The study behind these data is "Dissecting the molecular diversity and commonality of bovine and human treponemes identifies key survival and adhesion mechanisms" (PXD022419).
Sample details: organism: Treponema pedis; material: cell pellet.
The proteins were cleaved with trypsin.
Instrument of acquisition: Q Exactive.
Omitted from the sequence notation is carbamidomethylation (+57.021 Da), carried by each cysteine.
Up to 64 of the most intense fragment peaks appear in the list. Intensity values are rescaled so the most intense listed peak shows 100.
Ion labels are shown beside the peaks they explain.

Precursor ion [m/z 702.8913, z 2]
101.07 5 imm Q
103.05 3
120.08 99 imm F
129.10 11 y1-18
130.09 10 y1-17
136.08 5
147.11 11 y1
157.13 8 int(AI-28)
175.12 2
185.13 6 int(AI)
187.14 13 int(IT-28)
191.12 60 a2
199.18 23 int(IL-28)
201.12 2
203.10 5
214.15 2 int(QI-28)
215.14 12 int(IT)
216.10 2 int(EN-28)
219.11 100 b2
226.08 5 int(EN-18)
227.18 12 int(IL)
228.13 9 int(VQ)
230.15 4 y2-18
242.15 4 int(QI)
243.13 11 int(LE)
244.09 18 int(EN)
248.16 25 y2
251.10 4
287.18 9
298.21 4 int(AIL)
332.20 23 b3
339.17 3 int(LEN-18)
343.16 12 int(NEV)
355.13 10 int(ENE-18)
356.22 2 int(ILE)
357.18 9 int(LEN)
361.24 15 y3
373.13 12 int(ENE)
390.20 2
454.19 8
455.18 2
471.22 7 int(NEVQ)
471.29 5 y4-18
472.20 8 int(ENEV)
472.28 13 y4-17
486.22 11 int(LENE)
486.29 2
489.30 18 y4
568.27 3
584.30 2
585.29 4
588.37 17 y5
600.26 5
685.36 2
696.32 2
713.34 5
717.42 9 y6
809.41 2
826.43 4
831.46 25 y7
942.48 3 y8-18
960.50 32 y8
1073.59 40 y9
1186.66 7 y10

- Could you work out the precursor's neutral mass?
  Subtract 1.00728 from the m/z and multiply the result by 2: 1403.768 Da.

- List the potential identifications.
  FAILENEVQITK [0.99]